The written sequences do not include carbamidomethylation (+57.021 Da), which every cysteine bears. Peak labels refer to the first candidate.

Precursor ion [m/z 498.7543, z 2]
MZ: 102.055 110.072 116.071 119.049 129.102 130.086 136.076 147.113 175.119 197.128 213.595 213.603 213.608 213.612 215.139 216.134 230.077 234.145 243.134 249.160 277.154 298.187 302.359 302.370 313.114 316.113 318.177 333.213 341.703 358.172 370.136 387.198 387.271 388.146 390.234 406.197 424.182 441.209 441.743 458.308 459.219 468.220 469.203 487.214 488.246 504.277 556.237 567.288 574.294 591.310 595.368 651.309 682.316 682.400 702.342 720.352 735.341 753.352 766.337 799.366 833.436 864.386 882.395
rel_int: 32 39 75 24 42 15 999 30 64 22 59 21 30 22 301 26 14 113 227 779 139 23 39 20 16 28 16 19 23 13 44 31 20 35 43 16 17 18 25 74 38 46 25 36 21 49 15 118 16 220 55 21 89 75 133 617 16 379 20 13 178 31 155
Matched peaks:
- y1 +K, 147.113
- y2 +S, 234.145
- y3 +V, 333.213
- y4 +G, 390.234
- y5 +N, 504.277
- y6 +S, 591.310
- y7 +E, 720.352
- y8 +L, 833.436
- b2 +YL, 277.154
- b3 +E, 406.197
- y1-H2O, 129.102
- y1-NH3, 130.086
- y2-H2O, 216.134
- y7-H2O, 702.342
- a2, 249.160
- int(LE-CO), 215.139
- int(LE), 243.134
- int(SNGV), 358.172
- int(ESNG), 388.146
- immonium E, 102.055
- immonium Y, 136.076
Leading candidate: YLESNGVSK 0.99
Elemental formula: C43H69N11O16 | Theoretical neutral mass: 995.4924 Da | Share of listed intensity explained: 68% | Species: Legionella pneumophila | Measured neutral mass: 995.494 Da | Residues whose order the peaks leave open: none

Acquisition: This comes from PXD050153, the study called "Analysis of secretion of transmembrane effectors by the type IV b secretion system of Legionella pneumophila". The biological source of the sample is Legionella pneumophila. The peptides come from proteins digested with trypsin. MS2 spectra: HCD, acquired on Q Exactive.